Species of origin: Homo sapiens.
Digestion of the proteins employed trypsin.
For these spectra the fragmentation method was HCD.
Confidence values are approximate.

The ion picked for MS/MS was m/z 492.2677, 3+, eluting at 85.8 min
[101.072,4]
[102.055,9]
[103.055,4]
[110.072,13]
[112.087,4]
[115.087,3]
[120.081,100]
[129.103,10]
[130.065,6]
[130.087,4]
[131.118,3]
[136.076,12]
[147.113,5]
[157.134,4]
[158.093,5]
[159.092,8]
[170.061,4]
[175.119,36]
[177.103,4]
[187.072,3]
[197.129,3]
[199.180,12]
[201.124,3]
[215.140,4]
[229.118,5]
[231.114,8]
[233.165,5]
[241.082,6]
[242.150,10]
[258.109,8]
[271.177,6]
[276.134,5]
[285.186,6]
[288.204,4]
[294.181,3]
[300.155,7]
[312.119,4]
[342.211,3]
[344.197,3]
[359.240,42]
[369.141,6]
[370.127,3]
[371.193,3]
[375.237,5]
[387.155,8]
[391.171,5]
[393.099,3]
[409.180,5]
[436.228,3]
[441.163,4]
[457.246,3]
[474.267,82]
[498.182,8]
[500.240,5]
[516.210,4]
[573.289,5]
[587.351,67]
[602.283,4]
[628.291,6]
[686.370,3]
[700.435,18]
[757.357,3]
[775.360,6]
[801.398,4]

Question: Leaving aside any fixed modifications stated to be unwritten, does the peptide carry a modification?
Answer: No modifications to list.

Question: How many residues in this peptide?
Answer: 13 residues long.

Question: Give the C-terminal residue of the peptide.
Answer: R, arginine.

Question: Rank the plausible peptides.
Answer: IQEEAGFLIDALR
Confidence in the match: 99%
Also possible: none

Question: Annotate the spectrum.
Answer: 175.119 y1; 288.204 y2; 359.240 y3; 474.267 y4; 587.351 y5; 294.181 y5(2+); 700.435 y6; 242.150 b2; 371.193 b3; 500.240 b4; 628.291 b6; 775.360 b7; 158.093 y1-NH3; 271.177 y2-NH3; 342.211 y3-NH3; 457.246 y4-NH3; 757.357 b7-H2O; 187.072 int(DA); 201.124 int(ID-CO); 229.118 int(ID); 258.109 int(QE); 276.134 int(AGF); 300.155 int(IDA); 101.072 immonium Q; 102.055 immonium E; 112.087 immonium R-NH3; 120.081 immonium F

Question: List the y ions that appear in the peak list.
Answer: y1, y2, y3, y4, y5 and y6.

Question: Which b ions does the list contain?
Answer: b2, b3, b4, b6 and b7.